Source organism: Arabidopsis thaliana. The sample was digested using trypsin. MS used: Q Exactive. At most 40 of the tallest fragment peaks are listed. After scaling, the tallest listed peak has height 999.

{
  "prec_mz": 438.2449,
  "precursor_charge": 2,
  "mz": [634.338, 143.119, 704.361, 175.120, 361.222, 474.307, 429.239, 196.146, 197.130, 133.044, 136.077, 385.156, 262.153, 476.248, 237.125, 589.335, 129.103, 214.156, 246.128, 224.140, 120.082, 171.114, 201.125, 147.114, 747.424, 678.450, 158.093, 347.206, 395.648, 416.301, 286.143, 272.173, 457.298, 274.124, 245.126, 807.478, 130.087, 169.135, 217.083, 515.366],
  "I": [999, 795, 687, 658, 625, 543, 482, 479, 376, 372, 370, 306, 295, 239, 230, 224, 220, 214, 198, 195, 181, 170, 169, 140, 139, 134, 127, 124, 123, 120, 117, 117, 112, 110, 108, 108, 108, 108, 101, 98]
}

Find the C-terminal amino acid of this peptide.
It is arginine (R).

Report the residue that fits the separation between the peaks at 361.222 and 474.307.
With a residue mass of 113.084, leucine or isoleucine (L/I) matches the gap of 113.085.

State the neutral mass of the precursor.
It comes to 874.475 Da, via (m/z − 1.00728) × 2.

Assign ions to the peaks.
634.338: y5, 175.120: y1, 361.222: y3, 474.307: y4, 429.239: parent-H2O++, 133.044: imm. C(cam), 385.156: b3-NH3, 262.153: y2, 214.156: a2, 246.128: internal LC[Carbamidomethyl]-CO, 224.140: b2-H2O, 747.424: y6, 158.093: y1-NH3, 274.124: internal LC[Carbamidomethyl], 245.126: y2-NH3

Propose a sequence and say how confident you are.
QLC[Carbamidomethyl]IVSR [99%]

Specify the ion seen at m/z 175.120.
m/z 175.120, ion y1, the last residue (R), charge 1+.

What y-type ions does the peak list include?
y1, y2, y3, y4, y5 and y6.